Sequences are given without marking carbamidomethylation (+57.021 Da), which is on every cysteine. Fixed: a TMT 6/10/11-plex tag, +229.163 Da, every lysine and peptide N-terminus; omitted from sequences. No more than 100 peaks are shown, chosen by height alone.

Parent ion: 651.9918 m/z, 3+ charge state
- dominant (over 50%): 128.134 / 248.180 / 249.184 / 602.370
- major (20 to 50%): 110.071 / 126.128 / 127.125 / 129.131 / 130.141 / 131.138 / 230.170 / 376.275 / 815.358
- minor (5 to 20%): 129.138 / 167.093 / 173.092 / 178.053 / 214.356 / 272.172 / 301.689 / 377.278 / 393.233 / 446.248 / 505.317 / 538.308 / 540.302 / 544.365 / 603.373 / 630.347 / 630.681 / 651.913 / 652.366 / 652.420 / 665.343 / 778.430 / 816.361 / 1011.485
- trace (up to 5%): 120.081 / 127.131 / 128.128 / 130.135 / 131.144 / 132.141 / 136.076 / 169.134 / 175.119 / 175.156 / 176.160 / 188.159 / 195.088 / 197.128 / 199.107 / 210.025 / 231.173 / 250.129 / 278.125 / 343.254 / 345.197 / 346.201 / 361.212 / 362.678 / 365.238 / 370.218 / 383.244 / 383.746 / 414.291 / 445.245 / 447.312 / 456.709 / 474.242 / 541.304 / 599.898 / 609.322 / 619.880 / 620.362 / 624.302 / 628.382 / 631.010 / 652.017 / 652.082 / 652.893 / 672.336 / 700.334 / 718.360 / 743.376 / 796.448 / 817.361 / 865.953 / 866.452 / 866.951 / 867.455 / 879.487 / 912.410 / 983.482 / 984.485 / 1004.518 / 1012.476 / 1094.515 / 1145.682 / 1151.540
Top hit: YFCDPVM[Oxidation]GHPEK (0.99)
Modified residues: oxidation on M7 | Elemental formula: C82[13C]8H134N18[15N]2O24S2 | Monoisotopic mass: 1952.9530 Da | Precursor mass error: +0.3 ppm | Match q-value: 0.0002 | Observed mass: 1952.954 Da
Annotated peaks:
376.275 y1
505.317 y2
602.370 y3
301.689 y3(2+)
370.218 y4(2+)
796.448 y5
393.233 b1
540.302 b2
700.334 b3
815.358 b4
912.410 b5
1011.485 b6
361.212 y4-H2O(2+)
879.487 y6-CH4SO
1094.515 b7-CH4SO
1151.540 b8-CH4SO
365.238 a1
672.336 a3
983.482 a6
167.093 int GH-CO
169.134 int PV-CO
195.088 int GH
197.128 int PV
110.071 immonium H
120.081 immonium F
136.076 immonium Y
230.170 cleaved tag
126.128 reporter ion
127.125 reporter ion
127.131 reporter ion
128.128 reporter ion
128.134 reporter ion
129.131 reporter ion
129.138 reporter ion
130.135 reporter ion
130.141 reporter ion
131.138 reporter ion
131.144 reporter ion
132.141 reporter ion 13C
231.173 cleaved tag 13C
377.278 y1 13C
541.304 b2 13C
603.373 y3 13C
816.361 b4 13C
817.361 b4 13C2
984.485 a6 13C

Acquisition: Protease: trypsin.